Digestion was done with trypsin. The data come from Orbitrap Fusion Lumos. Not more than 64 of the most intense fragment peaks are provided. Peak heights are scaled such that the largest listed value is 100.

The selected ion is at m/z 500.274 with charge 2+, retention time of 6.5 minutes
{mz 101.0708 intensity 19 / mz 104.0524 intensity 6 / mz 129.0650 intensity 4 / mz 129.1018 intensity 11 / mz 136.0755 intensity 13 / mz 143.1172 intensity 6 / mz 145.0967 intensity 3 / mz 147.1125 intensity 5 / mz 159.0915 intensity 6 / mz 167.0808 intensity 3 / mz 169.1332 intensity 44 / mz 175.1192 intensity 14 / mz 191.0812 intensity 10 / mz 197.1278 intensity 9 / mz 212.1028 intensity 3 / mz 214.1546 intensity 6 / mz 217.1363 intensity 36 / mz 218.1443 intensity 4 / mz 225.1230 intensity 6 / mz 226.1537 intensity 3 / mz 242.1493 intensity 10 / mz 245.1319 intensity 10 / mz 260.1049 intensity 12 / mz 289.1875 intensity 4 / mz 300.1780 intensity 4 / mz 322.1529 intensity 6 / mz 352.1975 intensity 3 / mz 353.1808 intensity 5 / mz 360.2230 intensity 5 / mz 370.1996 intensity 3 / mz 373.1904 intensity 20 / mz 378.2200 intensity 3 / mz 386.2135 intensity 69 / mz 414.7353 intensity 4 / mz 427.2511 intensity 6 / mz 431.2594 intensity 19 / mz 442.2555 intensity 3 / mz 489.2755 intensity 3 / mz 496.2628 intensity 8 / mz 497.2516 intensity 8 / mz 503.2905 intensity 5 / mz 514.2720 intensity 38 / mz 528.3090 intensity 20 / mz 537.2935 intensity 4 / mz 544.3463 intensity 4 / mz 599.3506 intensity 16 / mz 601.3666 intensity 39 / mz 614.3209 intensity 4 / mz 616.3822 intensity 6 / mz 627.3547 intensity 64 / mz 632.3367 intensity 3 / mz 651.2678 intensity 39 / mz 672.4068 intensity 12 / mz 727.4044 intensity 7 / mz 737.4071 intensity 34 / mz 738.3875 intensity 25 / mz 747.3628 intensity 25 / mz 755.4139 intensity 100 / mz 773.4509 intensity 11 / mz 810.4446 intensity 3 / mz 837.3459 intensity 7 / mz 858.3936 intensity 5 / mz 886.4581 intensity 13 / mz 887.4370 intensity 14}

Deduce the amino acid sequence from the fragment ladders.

For the precursor at m/z 500.274 in charge state 2+, the neutral mass is 998.533 Da.

The y-ion series, read from the C-terminus, with a start of 19.018 (water plus a proton):
y1 175.1192: +156.1014 = R
y3 386.2135: +211.0943 = a mass that would fit N + P
y4 514.2720: +128.0585 = Q
y5 627.3547: +113.0827 = L/I
y6 755.4139: +128.0592 = Q
y7 886.4581: +131.0442 = M
Gap from the last y ion to MH+: 113.08 = L/I

The b series goes from the N-terminus, and its starting value is a proton (1.007):
b2 245.1319: +244.1246 = a mass that would fit F + P, or L/I + M
b3 373.1904: +128.0585 = Q

These singly charged ions give only part of the sequence: LMQLQ<211.0943>R. Each L may be isoleucine.

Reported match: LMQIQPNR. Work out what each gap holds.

211.0943 = PN (calculated 211.096)
Whole peptide: calculated 998.533 Da, measured 998.533.

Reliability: 0.99
Annotation:
mz,ion
755.4139,y6
386.2135,y3
627.3547,y5
514.2720,y4
217.1363,a2
738.3875,y6-NH3
373.1904,b3
101.0708,Q immonium
175.1192,y1
886.4581,y7
260.1049,int(MQ)
242.1493,int(QI)
245.1319,b2
497.2516,y4-NH3
496.2628,y4-H2O
104.0524,M immonium
214.1546,int(QI-CO)
212.1028,int(PN)